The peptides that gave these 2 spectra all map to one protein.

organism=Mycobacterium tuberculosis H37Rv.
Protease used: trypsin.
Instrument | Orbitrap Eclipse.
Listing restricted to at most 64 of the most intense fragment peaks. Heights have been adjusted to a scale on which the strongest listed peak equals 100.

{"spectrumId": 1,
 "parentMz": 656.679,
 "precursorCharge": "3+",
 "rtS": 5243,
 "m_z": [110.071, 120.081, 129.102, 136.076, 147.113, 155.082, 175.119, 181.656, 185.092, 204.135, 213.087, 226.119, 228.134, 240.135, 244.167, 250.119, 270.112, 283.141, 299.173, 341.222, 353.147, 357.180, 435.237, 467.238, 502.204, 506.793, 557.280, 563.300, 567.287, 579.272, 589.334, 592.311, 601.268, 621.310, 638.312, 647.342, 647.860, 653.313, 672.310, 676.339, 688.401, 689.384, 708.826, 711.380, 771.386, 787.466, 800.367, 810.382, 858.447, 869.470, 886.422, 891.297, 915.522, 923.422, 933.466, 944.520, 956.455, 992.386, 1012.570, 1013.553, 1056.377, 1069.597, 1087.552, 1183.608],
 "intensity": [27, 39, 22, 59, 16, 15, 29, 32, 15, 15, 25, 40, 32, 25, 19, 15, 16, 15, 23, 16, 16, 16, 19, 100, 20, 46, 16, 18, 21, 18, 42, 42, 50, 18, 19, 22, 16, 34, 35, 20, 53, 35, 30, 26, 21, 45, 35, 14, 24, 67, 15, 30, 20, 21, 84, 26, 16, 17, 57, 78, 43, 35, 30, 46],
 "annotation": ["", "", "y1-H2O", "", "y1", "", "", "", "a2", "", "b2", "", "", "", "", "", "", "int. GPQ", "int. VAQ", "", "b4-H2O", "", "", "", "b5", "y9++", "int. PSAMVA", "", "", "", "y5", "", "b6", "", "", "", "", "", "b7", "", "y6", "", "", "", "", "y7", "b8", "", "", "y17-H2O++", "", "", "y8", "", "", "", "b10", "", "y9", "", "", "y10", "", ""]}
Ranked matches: {"DPSAMVAQVGPQVVNINTK": "99%"}

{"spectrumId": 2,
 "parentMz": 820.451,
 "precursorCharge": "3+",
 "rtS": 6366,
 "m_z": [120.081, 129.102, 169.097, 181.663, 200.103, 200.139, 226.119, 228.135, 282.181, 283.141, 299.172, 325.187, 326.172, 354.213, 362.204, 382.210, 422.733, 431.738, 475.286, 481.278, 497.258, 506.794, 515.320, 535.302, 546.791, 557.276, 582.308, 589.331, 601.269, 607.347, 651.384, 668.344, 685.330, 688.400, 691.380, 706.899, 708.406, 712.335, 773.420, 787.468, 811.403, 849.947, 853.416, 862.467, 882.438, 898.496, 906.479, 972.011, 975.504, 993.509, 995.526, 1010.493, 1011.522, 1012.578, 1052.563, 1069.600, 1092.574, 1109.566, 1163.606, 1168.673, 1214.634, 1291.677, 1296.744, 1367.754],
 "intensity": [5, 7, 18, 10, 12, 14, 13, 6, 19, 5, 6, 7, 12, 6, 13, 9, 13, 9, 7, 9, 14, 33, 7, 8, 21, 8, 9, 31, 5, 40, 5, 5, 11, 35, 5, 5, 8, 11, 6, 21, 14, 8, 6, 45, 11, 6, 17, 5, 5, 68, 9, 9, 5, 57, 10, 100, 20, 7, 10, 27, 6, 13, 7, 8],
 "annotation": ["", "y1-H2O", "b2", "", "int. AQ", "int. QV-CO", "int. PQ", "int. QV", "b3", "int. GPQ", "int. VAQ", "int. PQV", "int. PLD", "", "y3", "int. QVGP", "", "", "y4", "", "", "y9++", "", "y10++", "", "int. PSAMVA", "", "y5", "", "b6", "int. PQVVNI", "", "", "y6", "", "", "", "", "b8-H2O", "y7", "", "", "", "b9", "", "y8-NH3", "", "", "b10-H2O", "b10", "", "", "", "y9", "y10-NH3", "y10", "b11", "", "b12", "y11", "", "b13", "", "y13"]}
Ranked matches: {"PALPLDPSAMVAQVGPQVVNINTK": "99%"}

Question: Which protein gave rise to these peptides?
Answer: Serine protease, putative (MT0133, L7N4F0).

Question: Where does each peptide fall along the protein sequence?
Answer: PALPLDPSAMVAQVGPQVVNINTK (46-69), DPSAMVAQVGPQVVNINTK (51-69).

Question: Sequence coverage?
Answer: That is 24 of 355 residues, so 7%.